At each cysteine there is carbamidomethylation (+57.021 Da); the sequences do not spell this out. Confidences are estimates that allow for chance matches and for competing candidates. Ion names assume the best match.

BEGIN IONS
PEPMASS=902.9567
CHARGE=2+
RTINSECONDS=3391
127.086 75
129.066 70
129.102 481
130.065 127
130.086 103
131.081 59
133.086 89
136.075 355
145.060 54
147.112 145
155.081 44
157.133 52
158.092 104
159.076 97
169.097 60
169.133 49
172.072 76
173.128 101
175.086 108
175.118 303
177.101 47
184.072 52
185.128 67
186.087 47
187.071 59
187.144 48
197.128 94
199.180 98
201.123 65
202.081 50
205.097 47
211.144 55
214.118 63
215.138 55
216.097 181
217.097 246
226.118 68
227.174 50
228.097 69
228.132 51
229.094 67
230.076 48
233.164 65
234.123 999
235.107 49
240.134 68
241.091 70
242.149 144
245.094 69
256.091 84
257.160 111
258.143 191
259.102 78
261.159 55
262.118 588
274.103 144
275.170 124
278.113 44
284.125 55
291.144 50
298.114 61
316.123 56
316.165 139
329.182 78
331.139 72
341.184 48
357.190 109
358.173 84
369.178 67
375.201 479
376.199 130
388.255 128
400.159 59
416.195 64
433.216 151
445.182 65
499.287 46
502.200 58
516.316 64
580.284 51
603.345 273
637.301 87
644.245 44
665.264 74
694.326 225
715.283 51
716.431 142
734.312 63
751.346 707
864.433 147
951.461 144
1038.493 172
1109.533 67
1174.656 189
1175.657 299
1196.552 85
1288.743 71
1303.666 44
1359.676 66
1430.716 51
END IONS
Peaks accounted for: a2 234.123, b2 262.118, y1-H2O 129.102, b3 375.201, y5 603.345, y2-NH3 258.143, y1 147.112, internal-LAG 242.149, y6 716.431, y3 388.255, y2 275.170, y2-H2O 257.160, b3-H2O 357.190, y1-NH3 130.086, b3-NH3 358.173, internal-ISQ 329.182, b2-NH3 245.094, y12 1359.676, y4 516.316, y13 1430.716, y4-NH3 499.287
Best match: NFLAGEEDNVISQIQK [confident, 99%]
Formula: C78H125N21O28
Calculated mass: 1803.9003 Da
Mass error: -0.8 ppm
Bond coverage: 9 of 15
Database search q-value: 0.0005

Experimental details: Enzymatic digestion was performed using trypsin. Ion dissociation was performed by HCD.